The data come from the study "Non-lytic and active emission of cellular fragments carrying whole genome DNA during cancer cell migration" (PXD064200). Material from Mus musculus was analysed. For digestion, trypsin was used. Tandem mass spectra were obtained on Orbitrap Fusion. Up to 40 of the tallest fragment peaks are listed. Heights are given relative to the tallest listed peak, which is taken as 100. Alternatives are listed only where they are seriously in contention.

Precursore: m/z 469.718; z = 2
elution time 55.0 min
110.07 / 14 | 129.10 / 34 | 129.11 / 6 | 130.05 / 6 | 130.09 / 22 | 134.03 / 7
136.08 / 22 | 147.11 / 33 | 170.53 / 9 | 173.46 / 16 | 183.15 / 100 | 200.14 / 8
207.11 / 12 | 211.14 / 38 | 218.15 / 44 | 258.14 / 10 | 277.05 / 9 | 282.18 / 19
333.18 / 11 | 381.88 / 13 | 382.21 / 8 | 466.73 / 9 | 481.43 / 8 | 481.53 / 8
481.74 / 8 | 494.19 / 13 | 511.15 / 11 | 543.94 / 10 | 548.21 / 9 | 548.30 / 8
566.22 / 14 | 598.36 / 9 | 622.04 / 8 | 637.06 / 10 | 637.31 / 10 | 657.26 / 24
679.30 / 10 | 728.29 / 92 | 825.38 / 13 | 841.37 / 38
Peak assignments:
183.15 a2
728.29 y6
218.15 y2
841.37 y7
211.14 b2
129.10 y1-18
147.11 y1
657.26 y5
136.08 immonium Y
130.09 y1-17
282.18 b3
494.19 y4
333.18 y3
511.15 internal AYC[+58.0055]D
277.05 internal C[+58.0055]D
200.14 y2-18
Possible sequences:
1) PLAYC[+58.0055]DAK: 99%
Modifications: carboxymethylation on C5
Elemental formula: C41H63N9O14S
Monoisotopic mass: 937.4215 Da
Matched intensity: 69%
Bonds covered: 7 of 7
Precursor neutral mass: 937.421 Da